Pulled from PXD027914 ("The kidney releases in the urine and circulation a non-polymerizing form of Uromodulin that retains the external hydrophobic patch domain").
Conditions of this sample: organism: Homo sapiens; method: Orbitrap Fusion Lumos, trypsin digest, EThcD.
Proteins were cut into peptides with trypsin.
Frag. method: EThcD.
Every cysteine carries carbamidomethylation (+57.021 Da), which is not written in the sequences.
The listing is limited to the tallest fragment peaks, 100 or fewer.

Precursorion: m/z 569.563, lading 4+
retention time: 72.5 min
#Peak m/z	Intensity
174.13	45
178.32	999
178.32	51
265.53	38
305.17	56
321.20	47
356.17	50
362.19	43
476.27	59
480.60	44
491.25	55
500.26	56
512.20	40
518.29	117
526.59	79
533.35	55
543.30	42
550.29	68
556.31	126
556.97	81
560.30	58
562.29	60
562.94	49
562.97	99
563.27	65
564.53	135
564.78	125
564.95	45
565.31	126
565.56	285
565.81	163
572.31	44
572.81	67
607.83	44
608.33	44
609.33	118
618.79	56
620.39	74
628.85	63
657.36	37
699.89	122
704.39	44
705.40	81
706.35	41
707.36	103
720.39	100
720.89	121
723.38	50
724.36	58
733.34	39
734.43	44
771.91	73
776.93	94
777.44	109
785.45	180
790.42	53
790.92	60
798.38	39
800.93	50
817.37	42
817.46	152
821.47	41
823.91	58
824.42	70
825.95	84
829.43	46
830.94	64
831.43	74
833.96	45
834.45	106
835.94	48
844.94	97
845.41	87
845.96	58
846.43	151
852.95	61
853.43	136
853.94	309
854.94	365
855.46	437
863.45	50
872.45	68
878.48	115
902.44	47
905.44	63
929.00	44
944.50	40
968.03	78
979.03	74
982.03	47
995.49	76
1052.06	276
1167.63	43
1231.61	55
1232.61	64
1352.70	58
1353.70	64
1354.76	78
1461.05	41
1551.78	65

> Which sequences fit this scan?
1) RFVLSNSGHIQSILNPPGNPK [almost certain, 99%]

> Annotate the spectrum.
565.56 parent-NH3^4+ 13C
1052.06 z20^2+
785.45 c14^2+
565.81 parent-NH3^4+ 13C2
565.31 parent-NH3^4+
556.31 b10^2+
699.89 z13^2+
720.89 b13^2+ 13C
609.33 y6
518.29 b14^3+
878.48 c8
777.44 b14^2+ 13C
707.36 z7
720.39 b13^2+
776.93 b14^2+
968.03 c18^2+
620.39 c5
771.91 z15^2+
872.45 z17^2+
628.85 c11^2+
305.17 y6^2+
533.35 c4
723.38 y7
321.20 c2
174.13 c1
833.96 b15^2+
929.00 z18^2+
734.43 c6
480.60 b13^3+
362.19 y7^2+
706.35 y7-NH3
821.47 c7